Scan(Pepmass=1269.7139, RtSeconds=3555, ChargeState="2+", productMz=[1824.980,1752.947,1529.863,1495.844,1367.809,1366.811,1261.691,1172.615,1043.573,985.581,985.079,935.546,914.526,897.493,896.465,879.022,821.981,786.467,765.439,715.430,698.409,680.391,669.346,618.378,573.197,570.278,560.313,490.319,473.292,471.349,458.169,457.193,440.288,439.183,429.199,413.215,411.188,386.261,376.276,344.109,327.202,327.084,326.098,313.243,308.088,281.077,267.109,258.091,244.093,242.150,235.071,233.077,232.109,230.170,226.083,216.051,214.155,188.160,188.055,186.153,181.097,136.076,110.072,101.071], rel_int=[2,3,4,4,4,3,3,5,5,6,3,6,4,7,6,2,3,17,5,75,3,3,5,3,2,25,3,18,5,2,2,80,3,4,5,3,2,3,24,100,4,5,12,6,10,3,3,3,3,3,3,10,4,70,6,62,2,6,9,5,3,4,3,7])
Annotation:
715.430: y4
230.170: cleaved tag
376.276: y1
490.319: y2
786.467: y5
101.071: Imm-Q
897.493: y6-NH3
1172.615: y8
1043.573: y7
473.292: y2-NH3
914.526: y6
1367.809: b9 iso1
327.202: int IVN
618.378: y3
1752.947: b12
1366.811: b9
698.409: y4-NH3
440.288: int LIVN
Candidate: [+229.1629]-DQLIVNLLK[+100.0160]EEQAPQNK[+229.1629] (prob. 0.80)
Precursor neutral mass: 2537.413 Da

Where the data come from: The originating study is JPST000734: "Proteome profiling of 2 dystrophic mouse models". Taxon: Mus musculus. Experimental condition: strain: C57BL/6 background; material: tibialis anterior muscle; health: mixed: healthy and Duchenne muscular dystrophy models; multiplexed genotypes: wild type, mdx, mdx52 (3 mice each); fraction: IEF fraction 18. enzyme=trypsin. Instrument = Q Exactive; fragmentation = HCD.